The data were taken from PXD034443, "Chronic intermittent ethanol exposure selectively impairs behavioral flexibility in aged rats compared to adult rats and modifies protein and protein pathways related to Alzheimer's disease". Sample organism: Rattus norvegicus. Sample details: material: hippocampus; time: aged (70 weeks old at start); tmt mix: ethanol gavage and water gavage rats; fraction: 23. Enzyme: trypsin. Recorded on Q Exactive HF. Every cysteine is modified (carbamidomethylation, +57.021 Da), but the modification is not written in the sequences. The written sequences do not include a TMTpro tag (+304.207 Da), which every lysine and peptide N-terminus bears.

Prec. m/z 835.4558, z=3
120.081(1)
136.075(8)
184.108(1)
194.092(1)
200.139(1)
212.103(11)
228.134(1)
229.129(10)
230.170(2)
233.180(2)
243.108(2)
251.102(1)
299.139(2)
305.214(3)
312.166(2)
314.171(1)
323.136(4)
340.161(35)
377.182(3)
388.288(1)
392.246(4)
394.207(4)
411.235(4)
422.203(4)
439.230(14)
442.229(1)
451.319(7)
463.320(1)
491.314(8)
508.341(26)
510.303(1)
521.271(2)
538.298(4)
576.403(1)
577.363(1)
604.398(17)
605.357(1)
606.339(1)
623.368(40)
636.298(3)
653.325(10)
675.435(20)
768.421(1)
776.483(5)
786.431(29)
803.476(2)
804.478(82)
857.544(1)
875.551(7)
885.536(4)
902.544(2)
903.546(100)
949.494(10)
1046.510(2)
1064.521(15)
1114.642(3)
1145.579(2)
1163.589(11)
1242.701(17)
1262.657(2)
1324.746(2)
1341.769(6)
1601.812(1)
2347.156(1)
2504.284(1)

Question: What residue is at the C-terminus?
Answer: K (lysine).

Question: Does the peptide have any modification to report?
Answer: The answer is yes: deamidation on N15.

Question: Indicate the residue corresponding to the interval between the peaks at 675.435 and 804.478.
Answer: The spacing of 129.043 matches glutamate (E), whose residue mass is 129.043.

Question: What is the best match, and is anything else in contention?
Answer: SVLAEVPNQVVDYYN(deam)GK (99%)

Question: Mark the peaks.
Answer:
* 136.075 = imm(Y)
* 184.108 = internal PN-28
* 200.139 = internal QV-28
* 212.103 = internal PN
* 228.134 = internal QV
* 243.108 = internal NQ
* 305.214 = cleaved tag
* 314.171 = internal LAE
* 340.161 = internal PNQ
* 392.246 = b1
* 439.230 = internal VPNQ
* 442.229 = internal QVVD
* 451.319 = y1
* 463.320 = a2
* 491.314 = b2
* 508.341 = y2
* 538.298 = internal PNQVV
* 576.403 = a3
* 604.398 = b3
* 605.357 = y3-18
* 606.339 = y3-17
* 623.368 = y3
* 653.325 = internal PNQVVD
* 675.435 = b4
* 768.421 = y4-18
* 776.483 = a5
* 786.431 = y4
* 804.478 = b5
* 875.551 = a6
* 885.536 = b6-18
* 903.546 = b6
* 949.494 = y5
* 1046.510 = y6-18
* 1064.521 = y6
* 1114.642 = b8
* 1145.579 = y7-18
* 1163.589 = y7
* 1242.701 = b9
* 1262.657 = y8
* 1324.746 = b10-17
* 1341.769 = b10
* 1601.812 = y11

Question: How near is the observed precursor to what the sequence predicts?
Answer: That is an error of 0.0 ppm, since the calculated m/z is 835.4558.